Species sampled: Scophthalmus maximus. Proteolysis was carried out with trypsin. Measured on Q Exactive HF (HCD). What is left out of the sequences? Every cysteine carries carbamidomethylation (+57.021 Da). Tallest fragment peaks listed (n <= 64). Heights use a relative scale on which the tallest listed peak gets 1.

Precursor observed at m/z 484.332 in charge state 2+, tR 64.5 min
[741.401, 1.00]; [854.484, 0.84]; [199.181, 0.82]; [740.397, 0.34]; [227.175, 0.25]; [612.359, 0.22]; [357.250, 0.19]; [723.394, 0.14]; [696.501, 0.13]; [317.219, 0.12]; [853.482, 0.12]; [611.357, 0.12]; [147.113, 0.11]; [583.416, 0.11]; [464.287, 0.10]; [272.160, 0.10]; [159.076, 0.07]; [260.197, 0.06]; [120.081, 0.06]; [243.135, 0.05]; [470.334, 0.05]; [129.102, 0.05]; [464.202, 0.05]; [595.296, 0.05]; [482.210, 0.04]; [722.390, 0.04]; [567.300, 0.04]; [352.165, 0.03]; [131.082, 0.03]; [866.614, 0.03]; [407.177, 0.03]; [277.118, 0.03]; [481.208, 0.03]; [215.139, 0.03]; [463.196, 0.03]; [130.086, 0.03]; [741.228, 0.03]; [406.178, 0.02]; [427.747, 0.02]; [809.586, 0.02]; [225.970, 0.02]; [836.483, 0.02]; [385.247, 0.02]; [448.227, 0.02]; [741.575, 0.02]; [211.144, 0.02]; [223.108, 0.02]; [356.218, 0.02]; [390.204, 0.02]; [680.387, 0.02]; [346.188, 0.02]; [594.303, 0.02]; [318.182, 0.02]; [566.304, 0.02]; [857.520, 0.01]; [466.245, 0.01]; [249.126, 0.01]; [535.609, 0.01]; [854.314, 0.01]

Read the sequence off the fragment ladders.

The neutral mass calculated from the precursor m/z 484.332 and charge 2+ is 966.649 Da.

y ladder (C-terminus first), start = water + proton (19.018):
y1 147.113: +128.095 = K
y2 260.197: +113.084 = L/I
y3 357.250: +97.053 = P
y4 470.334: +113.084 = L/I
y5 583.416: +113.082 = L/I
y6 696.501: +113.085 = L/I
y7 809.586: +113.085 = L/I
y8 866.614: +57.028 = G
Going from the last y ion to the whole peptide (MH+): 101.04 = T

b series, read from the N-terminus, beginning at a proton (1.007):
b2 159.076: +158.069 = a gap consistent with A + S, or G + T
b3 272.160: +113.084 = L/I
b4 385.247: +113.087 = L/I

The spectrum matches TGLILLPLK, whose calculated mass is 966.648 Da. Note that the steps do not separate L from I.

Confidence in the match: 0.99
Peak annotations: y1-H2O at 129.102 | y1-NH3 at 130.086 | a2 at 131.082 | y1 at 147.113 | b2 at 159.076 | y2 at 260.197 | b3 at 272.160 | y3 at 357.250 | b4 at 385.247 | y4 at 470.334 | y5 at 583.416 | y6 at 696.501 | y7 at 809.586 | y8 at 866.614
Probable second peptide in the scan: ILEFFGLK [z=2] - b2 at 227.175 | y3 at 317.219 | b3 at 356.218 | y4 at 464.287 | y5 at 611.357 | y6 at 740.397 | y7 at 853.482